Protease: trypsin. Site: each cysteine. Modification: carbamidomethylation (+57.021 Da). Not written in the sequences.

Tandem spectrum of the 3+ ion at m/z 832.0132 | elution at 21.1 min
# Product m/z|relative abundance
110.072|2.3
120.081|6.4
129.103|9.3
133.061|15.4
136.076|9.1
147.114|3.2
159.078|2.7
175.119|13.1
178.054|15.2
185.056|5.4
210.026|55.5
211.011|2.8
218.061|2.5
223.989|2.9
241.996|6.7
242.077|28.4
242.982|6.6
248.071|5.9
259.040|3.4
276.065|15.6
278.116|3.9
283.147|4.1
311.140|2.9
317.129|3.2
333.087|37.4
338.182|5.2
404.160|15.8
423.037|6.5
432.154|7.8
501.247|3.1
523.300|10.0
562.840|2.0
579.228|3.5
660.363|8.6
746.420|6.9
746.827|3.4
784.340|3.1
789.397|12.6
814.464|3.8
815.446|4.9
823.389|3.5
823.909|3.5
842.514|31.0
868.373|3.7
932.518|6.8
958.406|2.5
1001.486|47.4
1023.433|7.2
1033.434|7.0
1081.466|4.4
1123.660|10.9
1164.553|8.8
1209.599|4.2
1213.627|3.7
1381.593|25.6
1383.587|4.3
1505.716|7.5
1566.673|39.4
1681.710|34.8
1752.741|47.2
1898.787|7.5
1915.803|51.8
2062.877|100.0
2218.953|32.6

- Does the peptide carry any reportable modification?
  Negative.

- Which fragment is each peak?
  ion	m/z
y1	175.119
y2	338.182
y4	523.300
y5	660.363
y6	789.397
y8	1001.486
y8(2+)	501.247
y9	1164.553
y11	1381.593
y13	1566.673
y14	1681.710
y15	1752.741
y16	1915.803
y16(2+)	958.406
y17	2062.877
y18(2+)	1081.466
y19	2218.953
b2	276.065
b3	333.087
b4	432.154
b5	579.228
y12-NH3(2+)	746.827
y15-NH3(2+)	868.373
y16-NH3	1898.787
y17-NH3(2+)	1023.433
a2	248.071
a4	404.160
int(CG)	218.061
int(FY-CO)	283.147
int(FY)	311.140
int(CGV)	317.129
Imm-H	110.072
Imm-F	120.081
Imm-Y	136.076

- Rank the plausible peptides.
  DCGVFYADGQGCYPDEHGKYR (very high, 99%)

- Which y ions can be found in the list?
  y1, y2, y4, y5, y6, y8, y9, y11, y13, y14, y15, y16, y17, y18 and y19.

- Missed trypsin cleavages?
  Cleavage was missed after K19, for a total of 1.